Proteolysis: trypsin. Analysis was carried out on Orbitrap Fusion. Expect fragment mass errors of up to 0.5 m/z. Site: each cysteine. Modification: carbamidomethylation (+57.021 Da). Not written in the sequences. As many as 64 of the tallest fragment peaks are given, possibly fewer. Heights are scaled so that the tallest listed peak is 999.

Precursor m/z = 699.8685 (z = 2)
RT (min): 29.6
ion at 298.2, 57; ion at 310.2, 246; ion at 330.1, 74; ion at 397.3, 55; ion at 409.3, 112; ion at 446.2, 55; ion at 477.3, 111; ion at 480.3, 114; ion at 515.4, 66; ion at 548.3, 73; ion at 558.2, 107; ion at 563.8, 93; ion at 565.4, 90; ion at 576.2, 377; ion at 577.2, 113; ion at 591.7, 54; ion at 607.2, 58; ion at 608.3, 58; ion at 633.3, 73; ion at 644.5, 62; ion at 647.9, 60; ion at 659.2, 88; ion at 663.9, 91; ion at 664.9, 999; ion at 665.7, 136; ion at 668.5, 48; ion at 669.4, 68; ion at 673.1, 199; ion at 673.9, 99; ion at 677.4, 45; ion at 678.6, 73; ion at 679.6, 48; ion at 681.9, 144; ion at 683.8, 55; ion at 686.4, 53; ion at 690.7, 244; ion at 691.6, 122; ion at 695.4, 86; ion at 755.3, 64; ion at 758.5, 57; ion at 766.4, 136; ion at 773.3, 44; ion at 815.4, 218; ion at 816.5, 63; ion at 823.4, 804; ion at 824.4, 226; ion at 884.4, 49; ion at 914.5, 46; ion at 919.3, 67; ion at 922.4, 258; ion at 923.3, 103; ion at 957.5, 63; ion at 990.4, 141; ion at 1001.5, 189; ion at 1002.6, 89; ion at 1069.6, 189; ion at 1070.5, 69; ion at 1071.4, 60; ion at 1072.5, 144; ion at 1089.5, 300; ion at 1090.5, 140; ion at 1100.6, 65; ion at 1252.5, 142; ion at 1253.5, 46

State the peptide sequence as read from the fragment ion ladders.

With a charge of 2+, the precursor at m/z 699.8685 amounts to 1397.722 Da as a neutral molecule.

y ions: C-terminus first, starting mass water plus a proton (19.018):
y2 310.2: +291.2 = possibly C(+57.02) + M, or K/Q + Y (order not shown)
y3 409.3: +99.1 = V
y4 480.3: +71.0 = A
y5 608.3: +128.0 = K/Q
y6 695.4: +87.1 = S
y7 766.4: +71.0 = A
y8 823.4: +57.0 = G
y9 922.4: +99.0 = V
y10 1069.6: +147.2 = F
Delta (MH+ - last y): 329.1 = a gap, not read here

b-ion ladder, read starting at the N-terminus, from a single proton (1.007):
b(n) 330.1: +329.1 = a gap, not read here
b(n) 477.3: +147.2 = F
b(n) 576.2: +98.9 = V
b(n) 633.3: +57.1 = G
b(n) 919.3: +286.0 = a gap, not read here
b(n) 990.4: +71.1 = A
b(n) 1089.5: +99.1 = V
b(n) 1252.5: +163.0 = Y
From the end of the b ladder to the whole peptide (MH+, less water): 128.2 = K/Q

What the steps support is [gap 329.1]FVGAS(K/Q)AVY(K/Q); they leave the rest open.

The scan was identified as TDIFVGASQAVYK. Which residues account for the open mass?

TDI weighs 329.159, for the gap of 329.1.
Its calculated mass is 1397.719 Da, and the precursor gives 1397.722.

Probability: 99%
Fragment assignments: 310.2 is y2, 330.1 is b3, 409.3 is y3, 477.3 is b4, 480.3 is y4, 548.3 is a5, 558.2 is b5-H2O, 576.2 is b5, 577.2 is b5 iso1, 608.3 is y5, 633.3 is b6, 677.4 is y6-H2O, 686.4 is b7-H2O, 690.7 is precursor-H2O(2+), 695.4 is y6, 766.4 is y7, 773.3 is b8-H2O, 823.4 is y8, 824.4 is y8 iso1, 919.3 is b9, 922.4 is y9, 923.3 is y9 iso1, 990.4 is b10, 1069.6 is y10, 1070.5 is y10 iso1, 1072.5 is b11-NH3, 1089.5 is b11, 1090.5 is b11 iso1, 1252.5 is b12, 1253.5 is b12 iso1